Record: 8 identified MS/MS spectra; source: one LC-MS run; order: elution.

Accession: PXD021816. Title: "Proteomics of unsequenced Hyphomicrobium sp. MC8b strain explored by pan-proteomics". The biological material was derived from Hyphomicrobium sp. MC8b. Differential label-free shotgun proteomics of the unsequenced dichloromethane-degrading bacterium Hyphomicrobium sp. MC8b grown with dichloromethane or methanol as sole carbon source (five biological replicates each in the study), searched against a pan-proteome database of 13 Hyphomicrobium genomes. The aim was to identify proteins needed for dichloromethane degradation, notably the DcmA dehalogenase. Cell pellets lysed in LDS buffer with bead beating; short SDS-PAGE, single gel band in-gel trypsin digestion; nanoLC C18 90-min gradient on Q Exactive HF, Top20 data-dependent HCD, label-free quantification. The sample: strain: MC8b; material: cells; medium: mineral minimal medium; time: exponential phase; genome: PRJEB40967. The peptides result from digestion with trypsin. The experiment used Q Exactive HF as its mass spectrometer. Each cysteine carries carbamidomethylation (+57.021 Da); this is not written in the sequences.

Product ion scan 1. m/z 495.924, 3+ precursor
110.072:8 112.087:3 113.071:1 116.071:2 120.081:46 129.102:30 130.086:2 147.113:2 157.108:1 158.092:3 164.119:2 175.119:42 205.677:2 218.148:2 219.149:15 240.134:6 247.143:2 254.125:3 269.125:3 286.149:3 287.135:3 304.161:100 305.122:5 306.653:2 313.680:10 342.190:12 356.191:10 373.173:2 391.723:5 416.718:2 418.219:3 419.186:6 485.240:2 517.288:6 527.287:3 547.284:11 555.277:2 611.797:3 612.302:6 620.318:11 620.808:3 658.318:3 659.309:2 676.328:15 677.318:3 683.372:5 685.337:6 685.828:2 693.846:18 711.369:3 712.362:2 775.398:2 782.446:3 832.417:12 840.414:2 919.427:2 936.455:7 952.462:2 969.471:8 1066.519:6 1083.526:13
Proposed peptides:
#1 VFNRHGVEKDER (confidence 0.99)
Observed mass: 1484.750 Da
Assignments: 175.119 -> y1 +R, 304.161 -> y2 +E, 419.186 -> y3 +D, 547.284 -> y4 +K, 676.328 -> y5 +E, 775.398 -> y6 +V, 832.417 -> y7 +G, 416.718 -> y7(2+), 969.471 -> y8 +H, 485.240 -> y8(2+), 620.318 -> y10(2+) +NR, 693.846 -> y11(2+) +F, 247.143 -> b2 +VF, 517.288 -> b4 +NR, 711.369 -> b6 +HG, 356.191 -> b6(2+), 157.108 -> y1-H2O, 158.092 -> y1-NH3, 286.149 -> y2-H2O, 287.135 -> y2-NH3, 658.318 -> y5-H2O, 659.309 -> y5-NH3, 952.462 -> y8-NH3, 611.797 -> y10-NH3(2+), 685.337 -> y11-NH3(2+), 219.149 -> a2, 683.372 -> a6, 373.173 -> int. EKD, 418.219 -> int. FNR, 555.277 -> int. FNRH, 110.072 -> immonium H, 112.087 -> immonium R-NH3, 120.081 -> immonium F

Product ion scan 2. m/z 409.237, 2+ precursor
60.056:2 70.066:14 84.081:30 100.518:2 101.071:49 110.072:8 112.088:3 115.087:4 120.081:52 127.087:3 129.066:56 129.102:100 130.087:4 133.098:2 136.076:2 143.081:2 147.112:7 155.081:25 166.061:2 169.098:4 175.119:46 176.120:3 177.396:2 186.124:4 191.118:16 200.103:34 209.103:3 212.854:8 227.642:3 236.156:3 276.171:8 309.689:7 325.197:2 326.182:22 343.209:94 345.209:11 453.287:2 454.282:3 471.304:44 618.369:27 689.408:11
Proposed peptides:
#1 GAAFKPAR (confidence 0.99)
Observed mass: 816.459 Da
Assignments: 175.119 -> y1 +R, 343.209 -> y3 +PA, 471.304 -> y4 +K, 236.156 -> y4(2+), 618.369 -> y5 +F, 309.689 -> y5(2+), 689.408 -> y6 +A, 345.209 -> y6(2+), 129.066 -> b2 +GA, 200.103 -> b3 +A, 325.197 -> y3-H2O, 326.182 -> y3-NH3, 454.282 -> y4-NH3, 227.642 -> y4-NH3(2+), 101.071 -> a2, 115.087 -> int. AA-CO, 143.081 -> int. AA, 169.098 -> int. PA, 276.171 -> int. FK, 70.066 -> immonium P, 84.081 -> immonium K-NH3, 112.088 -> immonium R-NH3, 120.081 -> immonium F, 176.120 -> y1 13C

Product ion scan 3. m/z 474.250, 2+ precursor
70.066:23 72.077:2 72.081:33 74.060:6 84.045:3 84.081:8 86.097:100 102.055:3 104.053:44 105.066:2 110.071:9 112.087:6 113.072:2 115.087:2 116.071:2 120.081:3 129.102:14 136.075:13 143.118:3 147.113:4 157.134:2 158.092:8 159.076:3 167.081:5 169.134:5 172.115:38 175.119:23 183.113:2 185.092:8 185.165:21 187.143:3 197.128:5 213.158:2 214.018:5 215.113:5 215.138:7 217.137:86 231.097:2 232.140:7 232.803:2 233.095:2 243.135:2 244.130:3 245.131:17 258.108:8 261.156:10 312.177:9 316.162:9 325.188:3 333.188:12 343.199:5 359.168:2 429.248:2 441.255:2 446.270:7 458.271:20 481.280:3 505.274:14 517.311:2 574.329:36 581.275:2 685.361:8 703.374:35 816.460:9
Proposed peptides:
#1 MLEGAITGR (confidence 0.90)
Observed mass: 946.485 Da
Assignments: 175.119 -> y1 +R, 232.140 -> y2 +G, 333.188 -> y3 +T, 446.270 -> y4 +I, 517.311 -> y5 +A, 574.329 -> y6 +G, 703.374 -> y7 +E, 816.460 -> y8 +L, 245.131 -> b2 +ML, 158.092 -> y1-NH3, 215.113 -> y2-NH3, 316.162 -> y3-NH3, 429.248 -> y4-NH3, 685.361 -> y7-H2O, 217.137 -> a2, 159.076 -> int. TG, 187.143 -> int. IT-CO, 197.128 -> int. IT-H2O, 215.138 -> int. IT, 243.135 -> int. LE, 258.108 -> int. EGA, 343.199 -> int. GAIT, 74.060 -> immonium T, 84.045 -> immonium E-H2O, 86.097 -> immonium L/I, 102.055 -> immonium E, 104.053 -> immonium M, 112.087 -> immonium R-NH3

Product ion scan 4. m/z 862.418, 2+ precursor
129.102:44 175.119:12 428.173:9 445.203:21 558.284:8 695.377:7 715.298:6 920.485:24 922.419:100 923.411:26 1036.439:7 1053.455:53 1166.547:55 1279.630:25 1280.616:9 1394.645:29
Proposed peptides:
#1 NSKDIIMPQYACQR (confidence 0.90)
Observed mass: 1722.821 Da
Assignments: 175.119 -> y1 +R, 922.419 -> y7, 1053.455 -> y8 +M, 1166.547 -> y9 +I, 1279.630 -> y10 +I, 1394.645 -> y11 +D, 445.203 -> b4, 558.284 -> b5 +I, 1036.439 -> y8-NH3, 428.173 -> b4-NH3

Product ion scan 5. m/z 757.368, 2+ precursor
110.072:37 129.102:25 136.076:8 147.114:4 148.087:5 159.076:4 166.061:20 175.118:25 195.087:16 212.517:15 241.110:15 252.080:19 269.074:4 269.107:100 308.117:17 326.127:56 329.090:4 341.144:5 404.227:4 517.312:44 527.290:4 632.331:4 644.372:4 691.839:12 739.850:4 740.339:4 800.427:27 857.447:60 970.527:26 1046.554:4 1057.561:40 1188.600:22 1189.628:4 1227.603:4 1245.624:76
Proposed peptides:
#1 MHGMSLGPADLAASR (confidence 0.99)
Observed mass: 1512.721 Da
Assignments: 175.118 -> y1 +R, 404.227 -> y4 +AAS, 517.312 -> y5 +L, 632.331 -> y6 +D, 800.427 -> y8 +PA, 857.447 -> y9 +G, 970.527 -> y10 +L, 1057.561 -> y11 +S, 1188.600 -> y12 +M, 1245.624 -> y13 +G, 691.839 -> y14(2+) +H, 269.107 -> b2 +MH, 326.127 -> b3 +G, 1227.603 -> y13-H2O, 308.117 -> b3-H2O, 241.110 -> a2, 159.076 -> int. AS, 195.087 -> int. HG, 341.144 -> int. GPAD, 110.072 -> immonium H

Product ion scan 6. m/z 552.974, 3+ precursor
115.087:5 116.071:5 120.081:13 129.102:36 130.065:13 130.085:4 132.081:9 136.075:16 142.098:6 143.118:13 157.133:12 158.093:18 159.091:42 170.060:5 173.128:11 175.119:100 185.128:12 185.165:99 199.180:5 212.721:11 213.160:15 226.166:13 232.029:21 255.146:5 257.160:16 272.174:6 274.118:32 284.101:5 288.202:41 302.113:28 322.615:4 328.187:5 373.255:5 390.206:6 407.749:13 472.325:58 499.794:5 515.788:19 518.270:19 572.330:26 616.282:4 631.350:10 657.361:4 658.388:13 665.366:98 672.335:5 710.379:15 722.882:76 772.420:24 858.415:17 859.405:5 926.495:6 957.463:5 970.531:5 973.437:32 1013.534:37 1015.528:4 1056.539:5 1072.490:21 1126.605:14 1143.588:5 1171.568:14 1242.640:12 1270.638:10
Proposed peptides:
#1 IVDWLSERADVVVR (confidence 0.99)
Observed mass: 1655.900 Da
Assignments: 175.119 -> y1 +R, 373.255 -> y3 +VV, 472.325 -> y4 +V, 658.388 -> y6 +AD, 407.749 -> y7(2+) +R, 515.788 -> y9(2+) +SE, 572.330 -> y10(2+) +L, 665.366 -> y11(2+) +W, 722.882 -> y12(2+) +D, 772.420 -> y13(2+) +V, 213.160 -> b2 +IV, 328.187 -> b3 +D, 158.093 -> y1-NH3, 257.160 -> y2-NH3, 926.495 -> y8-NH3, 1013.534 -> y9-NH3, 185.165 -> a2, 274.118 -> int. DW-CO, 302.113 -> int. DW, 159.091 -> immonium W

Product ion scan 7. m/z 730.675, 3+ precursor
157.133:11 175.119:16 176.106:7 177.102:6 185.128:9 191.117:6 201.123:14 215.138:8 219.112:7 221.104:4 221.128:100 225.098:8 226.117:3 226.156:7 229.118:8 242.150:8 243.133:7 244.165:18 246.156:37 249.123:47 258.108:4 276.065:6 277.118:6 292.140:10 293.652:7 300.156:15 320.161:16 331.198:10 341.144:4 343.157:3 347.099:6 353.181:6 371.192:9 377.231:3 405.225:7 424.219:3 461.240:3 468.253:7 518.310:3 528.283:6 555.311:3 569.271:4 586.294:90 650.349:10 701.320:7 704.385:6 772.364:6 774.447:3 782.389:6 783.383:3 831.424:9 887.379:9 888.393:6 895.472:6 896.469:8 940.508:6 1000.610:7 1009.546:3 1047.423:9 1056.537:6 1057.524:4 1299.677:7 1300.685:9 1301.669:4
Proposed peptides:
#1 IEQLAFELAGACDADPQDAR (confidence 0.99)
Observed mass: 2189.003 Da
Assignments: 175.119 -> y1 +R, 246.156 -> y2 +A, 586.294 -> y5 +PQD, 293.652 -> y5(2+), 701.320 -> y6 +D, 772.364 -> y7 +A, 887.379 -> y8 +D, 1047.423 -> y9 +C, 243.133 -> b2 +IE, 371.192 -> b3 +Q, 555.311 -> b5 +LA, 831.424 -> b7 +FE, 569.271 -> y5-NH3, 353.181 -> b3-H2O, 215.138 -> a2, 242.150 -> int. LAG, 341.144 -> int. DPQ, 347.099 -> int. ACD, 461.240 -> int. LAFE
Apparently also in the isolation window: TFALDLNDPGHILWQHSPK [z=3] - 244.165 -> y2, 249.123 -> b2, 320.161 -> b3, 331.198 -> y3, 468.253 -> y4, 782.389 -> y6

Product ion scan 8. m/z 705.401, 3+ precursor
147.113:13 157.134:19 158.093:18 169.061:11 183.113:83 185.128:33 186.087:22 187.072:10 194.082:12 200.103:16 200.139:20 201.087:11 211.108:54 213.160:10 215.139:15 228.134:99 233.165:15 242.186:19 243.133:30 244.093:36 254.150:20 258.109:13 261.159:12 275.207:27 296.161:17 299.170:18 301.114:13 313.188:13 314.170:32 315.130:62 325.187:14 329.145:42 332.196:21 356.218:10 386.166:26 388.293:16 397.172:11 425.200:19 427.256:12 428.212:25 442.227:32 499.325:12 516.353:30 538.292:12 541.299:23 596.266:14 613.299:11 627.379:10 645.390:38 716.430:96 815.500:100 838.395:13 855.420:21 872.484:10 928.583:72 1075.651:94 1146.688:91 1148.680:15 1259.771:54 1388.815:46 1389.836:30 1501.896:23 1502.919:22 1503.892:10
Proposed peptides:
#1 LNADQALELAFLVAEQLKK (confidence 0.99)
Observed mass: 2113.181 Da
Assignments: 147.113 -> y1 +K, 275.207 -> y2 +K, 388.293 -> y3 +L, 516.353 -> y4 +Q, 645.390 -> y5 +E, 716.430 -> y6 +A, 815.500 -> y7 +V, 928.583 -> y8 +L, 1075.651 -> y9 +F, 1146.688 -> y10 +A, 1259.771 -> y11 +L, 1388.815 -> y12 +E, 1501.896 -> y13 +L, 228.134 -> b2 +LN, 299.170 -> b3 +A, 613.299 -> b6 +DQA, 855.420 -> b8 +LE, 499.325 -> y4-NH3, 627.379 -> y5-H2O, 211.108 -> b2-NH3, 397.172 -> b4-NH3, 596.266 -> b6-NH3, 838.395 -> b8-NH3, 200.139 -> a2, 157.134 -> int. AL-CO, 158.093 -> int. NA-CO, 185.128 -> int. AL, 186.087 -> int. NA, 187.072 -> int. AD, 200.103 -> int. QA, 201.087 -> int. AE, 213.160 -> int. LV, 215.139 -> int. LE-CO, 233.165 -> int. FL-CO, 242.186 -> int. LK, 243.133 -> int. LE, 244.093 -> int. DQ, 258.109 -> int. EQ, 261.159 -> int. FL, 296.161 -> int. ALE-H2O, 301.114 -> int. NAD, 313.188 -> int. QAL, 314.170 -> int. ALE, 315.130 -> int. ADQ, 329.145 -> int. AEQ, 332.196 -> int. LAF, 356.218 -> int. LEL, 386.166 -> int. ADQA, 427.256 -> int. ALEL, 428.212 -> int. DQAL, 442.227 -> int. QALE